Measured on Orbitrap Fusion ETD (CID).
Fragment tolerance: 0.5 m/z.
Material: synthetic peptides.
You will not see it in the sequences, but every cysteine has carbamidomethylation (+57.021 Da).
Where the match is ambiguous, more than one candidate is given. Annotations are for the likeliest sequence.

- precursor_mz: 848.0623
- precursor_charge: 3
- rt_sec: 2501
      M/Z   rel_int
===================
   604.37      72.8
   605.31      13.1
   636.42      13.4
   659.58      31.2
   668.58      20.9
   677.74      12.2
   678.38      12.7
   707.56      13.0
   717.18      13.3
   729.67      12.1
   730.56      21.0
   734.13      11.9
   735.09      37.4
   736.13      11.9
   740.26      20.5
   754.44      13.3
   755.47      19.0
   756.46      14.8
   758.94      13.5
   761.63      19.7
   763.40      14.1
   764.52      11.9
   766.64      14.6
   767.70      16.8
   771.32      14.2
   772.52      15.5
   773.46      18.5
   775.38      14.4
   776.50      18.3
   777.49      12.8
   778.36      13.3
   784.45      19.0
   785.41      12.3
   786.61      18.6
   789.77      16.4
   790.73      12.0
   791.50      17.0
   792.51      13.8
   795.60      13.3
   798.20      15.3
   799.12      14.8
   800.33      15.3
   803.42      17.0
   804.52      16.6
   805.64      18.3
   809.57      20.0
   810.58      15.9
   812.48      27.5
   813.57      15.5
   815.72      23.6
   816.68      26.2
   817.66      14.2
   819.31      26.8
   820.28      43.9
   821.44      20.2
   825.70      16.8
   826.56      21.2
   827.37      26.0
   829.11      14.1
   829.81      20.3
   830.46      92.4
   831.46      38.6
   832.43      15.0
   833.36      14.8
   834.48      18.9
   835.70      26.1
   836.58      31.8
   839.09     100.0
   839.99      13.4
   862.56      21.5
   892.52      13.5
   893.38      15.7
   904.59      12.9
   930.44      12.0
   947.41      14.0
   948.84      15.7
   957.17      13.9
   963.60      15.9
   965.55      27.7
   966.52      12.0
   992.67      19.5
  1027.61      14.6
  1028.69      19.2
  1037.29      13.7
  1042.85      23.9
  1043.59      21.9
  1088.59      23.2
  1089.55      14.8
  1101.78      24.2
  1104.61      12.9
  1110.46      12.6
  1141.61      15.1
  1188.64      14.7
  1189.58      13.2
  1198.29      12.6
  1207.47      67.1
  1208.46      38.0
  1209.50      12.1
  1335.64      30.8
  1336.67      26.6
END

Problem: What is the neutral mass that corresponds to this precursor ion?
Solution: It comes to 2541.165 Da, via (m/z − 1.00728) × 3.

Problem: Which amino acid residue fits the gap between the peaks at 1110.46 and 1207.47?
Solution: Subtraction gives 97.01, which matches the residue mass of proline (P) (97.05).

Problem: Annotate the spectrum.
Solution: y9^2+ (604.37), b13-18^2+ (659.58), b13^2+ (668.58), y6 or b7 (819.31), y15^2+ or b16^2+ (862.56), y7 (947.41), b18^2+ (963.60), y8 (1110.46), b12 (1188.64), b12 isotope (1189.58), y9 (1207.47), y9 isotope (1208.46), b13 (1335.64), b13 isotope (1336.67)

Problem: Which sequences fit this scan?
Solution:
1. LKESLM[Oxidation]TPGSGAFPYQSDFWQH (95%)

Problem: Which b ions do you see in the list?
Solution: b12, b13 and b18.

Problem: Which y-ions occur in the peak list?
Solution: y7, y8 and y9.

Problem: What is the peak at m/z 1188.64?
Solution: The signal at m/z 1188.64 corresponds to b12, namely the first 12 residues (LKESLMTPGSGA), charge 1+.